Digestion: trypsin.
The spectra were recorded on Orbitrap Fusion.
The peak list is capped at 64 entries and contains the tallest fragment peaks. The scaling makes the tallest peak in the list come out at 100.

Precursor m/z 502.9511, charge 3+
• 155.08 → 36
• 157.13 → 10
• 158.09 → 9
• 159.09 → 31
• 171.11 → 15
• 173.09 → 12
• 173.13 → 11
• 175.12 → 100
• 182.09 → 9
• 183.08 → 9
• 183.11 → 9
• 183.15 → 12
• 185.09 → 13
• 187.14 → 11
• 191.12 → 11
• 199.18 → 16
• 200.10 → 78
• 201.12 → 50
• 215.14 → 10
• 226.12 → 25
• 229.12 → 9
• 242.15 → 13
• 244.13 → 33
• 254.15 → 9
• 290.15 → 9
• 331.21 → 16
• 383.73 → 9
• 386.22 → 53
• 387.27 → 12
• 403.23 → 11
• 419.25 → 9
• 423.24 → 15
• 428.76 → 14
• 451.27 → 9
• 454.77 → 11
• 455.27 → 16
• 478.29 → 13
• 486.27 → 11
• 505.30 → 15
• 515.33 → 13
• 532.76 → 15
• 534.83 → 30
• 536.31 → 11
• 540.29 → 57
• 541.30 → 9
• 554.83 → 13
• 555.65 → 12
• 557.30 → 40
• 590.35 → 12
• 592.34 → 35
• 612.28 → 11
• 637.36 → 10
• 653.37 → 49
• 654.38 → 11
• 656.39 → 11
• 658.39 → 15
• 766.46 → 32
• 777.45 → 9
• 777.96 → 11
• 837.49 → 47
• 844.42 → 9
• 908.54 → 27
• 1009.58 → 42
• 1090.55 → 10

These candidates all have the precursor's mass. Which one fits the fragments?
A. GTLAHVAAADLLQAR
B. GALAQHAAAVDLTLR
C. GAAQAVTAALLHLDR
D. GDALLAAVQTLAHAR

C
Matched b and y ion counts: 1 for A, 2 for B, 17 for C and 2 for D.

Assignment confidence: 99%
Identified fragments: 155.08 is internal-TA-H2O, 158.09 is y1-NH3, 171.11 is internal-AV, 173.09 is internal-TA, 173.13 is internal-VT-CO, 175.12 is y1, 182.09 is b3-H2O, 183.11 is internal-VT-H2O, 200.10 is b3, 201.12 is internal-VT, 226.12 is internal-TAA-H2O, 229.12 is internal-LD, 244.13 is internal-TAA, 290.15 is y2, 383.73 is y6++, 403.23 is y3, 419.25 is y7++, 454.77 is y8++, 505.30 is y9++, 540.29 is y4, 554.83 is y10++, 590.35 is y11++, 653.37 is y5, 654.38 is y12++, 766.46 is y6, 837.49 is y7, 908.54 is y8, 1009.58 is y9